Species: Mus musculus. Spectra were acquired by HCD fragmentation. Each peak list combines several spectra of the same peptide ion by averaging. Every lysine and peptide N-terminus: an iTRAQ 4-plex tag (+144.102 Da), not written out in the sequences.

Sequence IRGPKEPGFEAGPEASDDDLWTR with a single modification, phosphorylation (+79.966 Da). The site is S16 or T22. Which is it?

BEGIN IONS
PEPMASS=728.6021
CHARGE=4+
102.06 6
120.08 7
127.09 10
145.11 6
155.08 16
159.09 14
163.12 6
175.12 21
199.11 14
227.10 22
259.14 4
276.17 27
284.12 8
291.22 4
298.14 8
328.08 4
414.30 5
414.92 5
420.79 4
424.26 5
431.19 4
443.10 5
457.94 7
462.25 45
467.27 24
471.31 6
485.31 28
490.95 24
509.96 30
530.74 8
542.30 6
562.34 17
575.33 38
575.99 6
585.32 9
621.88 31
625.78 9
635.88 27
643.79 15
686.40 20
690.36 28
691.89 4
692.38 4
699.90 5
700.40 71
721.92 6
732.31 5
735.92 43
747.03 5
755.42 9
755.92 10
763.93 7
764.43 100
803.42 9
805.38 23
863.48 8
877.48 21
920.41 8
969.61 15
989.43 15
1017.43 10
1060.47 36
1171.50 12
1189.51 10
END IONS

Modification at S16 explains y3 at 462.25, y4 at 575.33 and y5 at 690.36; modification at T22 does not. The site is S16: IRGPKEPGFEAGPEAS[Phospho]DDDLWTR.

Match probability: 99%
Peak assignments:
* 175.12 = y1
* 276.17 = y2
* 462.25 = y3
* 575.33 = y4
* 690.36 = y5
* 805.38 = y6
* 920.41 = y7
* 414.30 = b2
* 471.31 = b3
* 420.79 = b5++
* 969.61 = b6
* 485.31 = b6++
* 562.34 = b8++
* 635.88 = b9++
* 424.26 = b9+++
* 700.40 = b10++
* 467.27 = b10+++
* 735.92 = b11++
* 490.95 = b11+++
* 764.43 = b12++
* 509.96 = b12+++
* 542.30 = b13+++
* 877.48 = b14++
* 585.32 = b14+++
* 259.14 = y2-NH3
* 989.43 = y8-H3PO4
* 1060.47 = y9-H3PO4
* 530.74 = y9-H3PO4++
* 1189.51 = y10-H3PO4
* 643.79 = y11-H3PO4++
* 691.89 = b10-NH3++
* 755.42 = b12-H2O++
* 755.92 = b12-NH3++
* 127.09 = GP-CO internal
* 155.08 = GP internal
* 199.11 = EP-CO internal
* 227.10 = EP internal
* 284.12 = EPG internal
* 298.14 = PEA internal
* 431.19 = EPGF internal
* 102.06 = imm. E
* 120.08 = imm. F
* 159.09 = imm. W
* 145.11 = intact tag